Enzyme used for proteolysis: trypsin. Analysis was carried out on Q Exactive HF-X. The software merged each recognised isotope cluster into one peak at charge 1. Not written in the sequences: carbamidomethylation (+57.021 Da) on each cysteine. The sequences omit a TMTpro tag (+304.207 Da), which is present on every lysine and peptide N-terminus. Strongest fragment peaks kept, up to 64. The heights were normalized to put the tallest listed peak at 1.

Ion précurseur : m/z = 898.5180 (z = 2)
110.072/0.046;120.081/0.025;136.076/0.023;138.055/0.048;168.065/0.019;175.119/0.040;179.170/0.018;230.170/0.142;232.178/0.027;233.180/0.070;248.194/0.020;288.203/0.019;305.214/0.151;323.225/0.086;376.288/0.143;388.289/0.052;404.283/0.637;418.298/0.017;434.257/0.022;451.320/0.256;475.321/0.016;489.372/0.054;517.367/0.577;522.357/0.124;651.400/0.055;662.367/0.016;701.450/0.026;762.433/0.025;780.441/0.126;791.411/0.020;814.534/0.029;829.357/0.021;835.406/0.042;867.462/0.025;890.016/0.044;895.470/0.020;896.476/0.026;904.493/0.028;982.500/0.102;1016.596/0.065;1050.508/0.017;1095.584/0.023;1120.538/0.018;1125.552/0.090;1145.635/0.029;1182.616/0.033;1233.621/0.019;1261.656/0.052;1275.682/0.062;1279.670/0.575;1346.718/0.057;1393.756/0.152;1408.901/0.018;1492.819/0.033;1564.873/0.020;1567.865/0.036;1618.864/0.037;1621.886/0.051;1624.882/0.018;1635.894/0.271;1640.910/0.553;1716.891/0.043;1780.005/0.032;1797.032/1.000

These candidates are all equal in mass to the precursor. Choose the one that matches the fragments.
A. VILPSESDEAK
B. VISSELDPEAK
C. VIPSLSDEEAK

Selected: C, VIPSLSDEEAK.

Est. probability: 99%
Labelled peaks:
- 305.214: cleaved tag
- 376.288: a1
- 404.283: b1
- 451.320: y1
- 489.372: a2
- 517.367: b2
- 522.357: y2
- 651.400: y3
- 701.450: b4
- 762.433: y4-H2O
- 780.441: y4
- 814.534: b5
- 895.470: y5
- 982.500: y6
- 1016.596: b7
- 1095.584: y7
- 1145.635: b8
- 1182.616: y8
- 1261.656: y9-H2O
- 1279.670: y9